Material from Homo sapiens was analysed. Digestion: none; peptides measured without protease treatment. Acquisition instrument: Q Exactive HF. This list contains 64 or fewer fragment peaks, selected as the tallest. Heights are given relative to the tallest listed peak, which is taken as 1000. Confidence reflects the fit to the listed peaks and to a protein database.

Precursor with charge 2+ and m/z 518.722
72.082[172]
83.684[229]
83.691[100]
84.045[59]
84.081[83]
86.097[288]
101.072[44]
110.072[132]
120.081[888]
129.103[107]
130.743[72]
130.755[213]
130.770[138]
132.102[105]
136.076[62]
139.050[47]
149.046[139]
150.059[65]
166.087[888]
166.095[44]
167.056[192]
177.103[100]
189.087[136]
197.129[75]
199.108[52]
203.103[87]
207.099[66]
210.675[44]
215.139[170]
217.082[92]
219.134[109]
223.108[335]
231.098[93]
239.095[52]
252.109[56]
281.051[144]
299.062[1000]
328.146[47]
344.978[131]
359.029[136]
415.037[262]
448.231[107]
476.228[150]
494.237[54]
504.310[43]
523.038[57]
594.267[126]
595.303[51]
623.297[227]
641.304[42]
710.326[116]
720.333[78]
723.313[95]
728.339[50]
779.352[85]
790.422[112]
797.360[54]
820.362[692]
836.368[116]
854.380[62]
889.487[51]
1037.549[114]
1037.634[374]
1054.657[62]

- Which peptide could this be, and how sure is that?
  SEPEGFSHF
Conf.: fairly confident

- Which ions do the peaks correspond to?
  166.09 y1+, 594.27 y5+, 723.31 y6+, 820.36 y7+, 217.08 b2+, 189.09 a2+, 84.05 E-H2O immonium, 110.07 H immonium, 120.08 F immonium